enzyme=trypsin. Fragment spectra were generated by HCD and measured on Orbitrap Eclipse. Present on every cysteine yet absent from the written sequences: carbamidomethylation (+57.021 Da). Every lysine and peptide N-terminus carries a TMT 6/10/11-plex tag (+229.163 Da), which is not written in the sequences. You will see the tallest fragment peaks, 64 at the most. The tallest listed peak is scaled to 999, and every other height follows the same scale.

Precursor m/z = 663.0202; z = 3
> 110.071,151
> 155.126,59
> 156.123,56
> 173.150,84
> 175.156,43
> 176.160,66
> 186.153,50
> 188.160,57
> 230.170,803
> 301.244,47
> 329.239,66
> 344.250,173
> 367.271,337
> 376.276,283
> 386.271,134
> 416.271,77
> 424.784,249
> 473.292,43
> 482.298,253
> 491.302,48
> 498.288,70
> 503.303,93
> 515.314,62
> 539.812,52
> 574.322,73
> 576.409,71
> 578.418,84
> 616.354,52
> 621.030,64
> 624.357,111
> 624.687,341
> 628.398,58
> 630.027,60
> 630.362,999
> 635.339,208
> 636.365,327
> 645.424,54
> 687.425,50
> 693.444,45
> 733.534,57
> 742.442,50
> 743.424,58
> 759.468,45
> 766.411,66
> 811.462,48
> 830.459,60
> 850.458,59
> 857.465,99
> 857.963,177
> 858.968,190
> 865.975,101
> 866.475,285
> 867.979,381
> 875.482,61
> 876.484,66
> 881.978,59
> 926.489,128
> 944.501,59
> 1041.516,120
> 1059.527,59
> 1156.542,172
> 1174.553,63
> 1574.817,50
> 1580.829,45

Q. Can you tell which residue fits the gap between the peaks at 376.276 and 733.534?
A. Gap of 357.258 observed, consistent with residue mass 357.258 for lysine (K) with a TMT 6/10/11-plex tag.

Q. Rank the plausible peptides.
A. RELNS[Phospho]DDDKK
Confidence in the match: 99%

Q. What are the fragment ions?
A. intact tag (230.170), y2++ (367.271), y1 (376.276), b1 (386.271), y3-NH3++ (416.271), y3++ (424.784), y4-H2O++ (473.292), y4++ (482.298), b2-NH3 (498.288), b2 (515.314), y5++ (539.812), y6-H3PO4++ (574.322), b3 (628.398), prec-H3PO4+++ (630.362), y2 (733.534), b4 (742.442), b5-H3PO4 (811.462), b6-H3PO4 (926.489), b7-H3PO4 (1041.516), b8-H3PO4 (1156.542)

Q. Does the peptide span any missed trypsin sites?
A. Missed cleavages: 2; C-terminal to R1 and K9.

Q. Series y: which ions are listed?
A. y1, y2, y3, y4 and y5.

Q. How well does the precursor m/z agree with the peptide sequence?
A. The calculated value is m/z 663.0203, and the resulting error is -0.2 ppm.